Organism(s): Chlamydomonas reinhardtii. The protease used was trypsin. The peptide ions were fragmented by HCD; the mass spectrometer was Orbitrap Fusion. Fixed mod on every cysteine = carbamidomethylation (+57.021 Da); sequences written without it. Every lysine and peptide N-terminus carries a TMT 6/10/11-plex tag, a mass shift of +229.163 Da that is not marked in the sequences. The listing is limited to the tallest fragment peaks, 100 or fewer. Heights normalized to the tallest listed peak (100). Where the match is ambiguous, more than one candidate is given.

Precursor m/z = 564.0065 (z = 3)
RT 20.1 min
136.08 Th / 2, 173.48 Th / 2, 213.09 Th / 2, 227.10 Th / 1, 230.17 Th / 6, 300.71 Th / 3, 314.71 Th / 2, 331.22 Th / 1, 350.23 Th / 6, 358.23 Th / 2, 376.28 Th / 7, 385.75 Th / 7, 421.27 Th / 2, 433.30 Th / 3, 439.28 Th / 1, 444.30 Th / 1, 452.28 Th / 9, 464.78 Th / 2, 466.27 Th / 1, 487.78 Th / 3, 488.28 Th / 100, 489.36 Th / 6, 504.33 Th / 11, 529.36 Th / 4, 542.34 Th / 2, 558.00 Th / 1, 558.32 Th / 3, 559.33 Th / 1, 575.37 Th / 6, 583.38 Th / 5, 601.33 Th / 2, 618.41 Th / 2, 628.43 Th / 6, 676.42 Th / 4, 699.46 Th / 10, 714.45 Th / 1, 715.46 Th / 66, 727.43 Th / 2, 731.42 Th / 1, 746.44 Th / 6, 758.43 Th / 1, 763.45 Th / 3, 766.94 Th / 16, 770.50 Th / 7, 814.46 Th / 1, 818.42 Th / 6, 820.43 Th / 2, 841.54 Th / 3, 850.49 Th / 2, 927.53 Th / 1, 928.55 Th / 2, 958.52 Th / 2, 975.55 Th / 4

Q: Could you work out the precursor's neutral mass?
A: 1688.998 Da, calculated as (m/z − 1.00728) × 3.

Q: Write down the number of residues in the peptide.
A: 10 amino acid residues.

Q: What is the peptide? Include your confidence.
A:
* TIRYPDPEIK [90%]

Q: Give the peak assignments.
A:
- 136.08: Imm-Y
- 213.09: int. PD
- 227.10: int. PE
- 230.17: tag ion
- 300.71: b3^2
- 331.22: b1
- 358.23: y4^2
- 376.28: y1
- 488.28: b6^2
- 489.36: y2
- 558.00: parent-H2O^3
- 558.32: parent-NH3^3
- 583.38: b3-NH3
- 601.33: b8^2
- 618.41: y3
- 715.46: y4
- 746.44: b4-NH3
- 927.53: y6
- 958.52: b6-NH3
- 975.55: b6

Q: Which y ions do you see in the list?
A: y1, y2, y3, y4 and y6.

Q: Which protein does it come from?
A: 40S ribosomal protein S4 (CHLRE_06g308250v5, A8IMP6), residues 146 to 155.

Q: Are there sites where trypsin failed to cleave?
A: 1 skipped, after R3.

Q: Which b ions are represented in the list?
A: b1, b3, b6 and b8.